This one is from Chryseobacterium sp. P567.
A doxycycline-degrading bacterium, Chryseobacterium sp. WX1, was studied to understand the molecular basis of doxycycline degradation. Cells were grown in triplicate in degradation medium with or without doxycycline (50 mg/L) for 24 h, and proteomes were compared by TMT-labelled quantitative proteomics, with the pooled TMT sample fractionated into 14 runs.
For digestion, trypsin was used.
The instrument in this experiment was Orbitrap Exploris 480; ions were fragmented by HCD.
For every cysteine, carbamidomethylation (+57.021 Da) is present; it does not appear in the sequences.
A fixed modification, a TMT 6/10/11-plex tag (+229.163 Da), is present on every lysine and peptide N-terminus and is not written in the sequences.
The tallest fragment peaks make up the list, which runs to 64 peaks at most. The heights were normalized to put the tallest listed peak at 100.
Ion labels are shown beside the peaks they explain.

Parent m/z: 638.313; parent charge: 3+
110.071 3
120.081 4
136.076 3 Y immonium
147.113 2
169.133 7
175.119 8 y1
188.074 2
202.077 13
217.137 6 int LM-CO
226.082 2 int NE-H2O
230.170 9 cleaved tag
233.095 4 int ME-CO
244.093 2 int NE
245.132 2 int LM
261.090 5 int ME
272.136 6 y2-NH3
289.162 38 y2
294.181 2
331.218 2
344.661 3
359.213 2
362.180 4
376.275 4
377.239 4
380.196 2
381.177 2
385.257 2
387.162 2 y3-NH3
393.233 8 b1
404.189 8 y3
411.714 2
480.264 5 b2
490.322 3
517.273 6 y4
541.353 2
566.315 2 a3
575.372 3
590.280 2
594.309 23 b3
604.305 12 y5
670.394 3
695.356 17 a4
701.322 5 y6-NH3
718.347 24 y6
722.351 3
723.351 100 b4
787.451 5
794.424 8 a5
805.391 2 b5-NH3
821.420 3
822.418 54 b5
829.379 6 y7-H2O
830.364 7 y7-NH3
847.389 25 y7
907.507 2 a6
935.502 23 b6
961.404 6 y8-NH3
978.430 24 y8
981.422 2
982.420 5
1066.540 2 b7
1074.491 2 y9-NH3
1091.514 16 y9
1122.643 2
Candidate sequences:
- YSNEVLMENSLDNR (confidence 0.99)
Molecular formula: C77[13C]4H130N21[15N]O29S | Matched intensity: 84% | Bonds covered: 13 of 13 | Precursor neutral mass: 1911.917 Da